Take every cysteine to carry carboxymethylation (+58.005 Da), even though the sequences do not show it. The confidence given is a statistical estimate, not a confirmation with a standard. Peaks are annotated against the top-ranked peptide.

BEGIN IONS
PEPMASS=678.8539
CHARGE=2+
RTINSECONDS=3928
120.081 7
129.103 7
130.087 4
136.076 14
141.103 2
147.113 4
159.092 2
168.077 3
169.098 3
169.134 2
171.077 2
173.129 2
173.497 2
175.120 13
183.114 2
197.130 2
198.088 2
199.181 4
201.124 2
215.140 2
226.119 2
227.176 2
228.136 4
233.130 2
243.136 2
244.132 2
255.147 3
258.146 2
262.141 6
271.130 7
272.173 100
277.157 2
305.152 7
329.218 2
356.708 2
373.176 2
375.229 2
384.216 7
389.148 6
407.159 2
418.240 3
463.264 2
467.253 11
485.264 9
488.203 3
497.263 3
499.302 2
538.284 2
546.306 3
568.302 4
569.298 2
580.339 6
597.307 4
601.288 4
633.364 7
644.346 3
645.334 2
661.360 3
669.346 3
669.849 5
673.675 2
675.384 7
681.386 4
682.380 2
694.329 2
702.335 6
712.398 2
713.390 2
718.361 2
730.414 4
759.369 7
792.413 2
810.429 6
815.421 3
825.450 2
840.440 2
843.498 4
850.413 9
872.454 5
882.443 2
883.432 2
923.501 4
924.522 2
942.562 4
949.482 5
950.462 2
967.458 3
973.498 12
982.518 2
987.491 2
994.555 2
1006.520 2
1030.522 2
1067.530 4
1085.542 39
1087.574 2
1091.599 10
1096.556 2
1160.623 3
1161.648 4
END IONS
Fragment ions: 175.12 (y1); 272.17 (y2); 644.35 (y5); 759.37 (y6); 872.45 (y7); 973.50 (y8); 271.13 (b2); 384.22 (b3); 485.26 (b4); 1085.54 (b9); 255.15 (y2-NH3); 467.25 (b4-H2O); 580.34 (b5-H2O); 1067.53 (b9-H2O); 243.14 (a2); 669.85 (prec-H2O++); 197.13 (int LT-H2O); 199.18 (int LL-CO); 215.14 (int LT); 227.18 (int LL); 244.13 (int KD); 258.15 (int EK); 373.18 (int DEK); 488.20 (int DEKD)
Candidate sequences: {"[+27.9949]-ELLTLDEKDPR": "75%"}
Observed mass: 1355.693 Da

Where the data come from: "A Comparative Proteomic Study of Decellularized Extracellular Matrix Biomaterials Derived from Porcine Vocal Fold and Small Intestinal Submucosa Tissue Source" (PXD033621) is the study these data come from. Sample source (organism): Sus scrofa. Sample details: material: vocal fold; treatment: decellularized. Digestion was done with trypsin. The data come from Orbitrap Fusion.